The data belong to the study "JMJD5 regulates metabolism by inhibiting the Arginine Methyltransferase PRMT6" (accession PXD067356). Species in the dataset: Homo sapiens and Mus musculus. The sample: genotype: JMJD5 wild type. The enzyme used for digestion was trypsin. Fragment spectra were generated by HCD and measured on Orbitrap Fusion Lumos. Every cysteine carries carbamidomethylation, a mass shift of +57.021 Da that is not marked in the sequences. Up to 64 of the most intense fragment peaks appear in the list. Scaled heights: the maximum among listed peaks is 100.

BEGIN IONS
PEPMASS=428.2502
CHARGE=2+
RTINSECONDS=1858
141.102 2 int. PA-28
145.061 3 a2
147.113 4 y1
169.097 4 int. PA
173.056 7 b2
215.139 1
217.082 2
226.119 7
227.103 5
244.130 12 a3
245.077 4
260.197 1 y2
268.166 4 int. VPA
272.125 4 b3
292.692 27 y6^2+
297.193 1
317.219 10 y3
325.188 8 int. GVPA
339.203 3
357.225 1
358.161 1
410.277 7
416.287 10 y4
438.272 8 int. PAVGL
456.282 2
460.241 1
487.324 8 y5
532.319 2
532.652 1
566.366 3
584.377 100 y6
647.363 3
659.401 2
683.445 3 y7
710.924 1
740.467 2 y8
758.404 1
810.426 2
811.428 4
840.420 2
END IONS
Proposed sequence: N(+0.98)GVPAVGLK (secure)
Mods: deamidation on N1 | Formula: C38H66N10O12 | Calculated mass: 854.4862 Da | Intensity explained: 79% | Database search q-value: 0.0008 | Order not fixed by the main ion series: none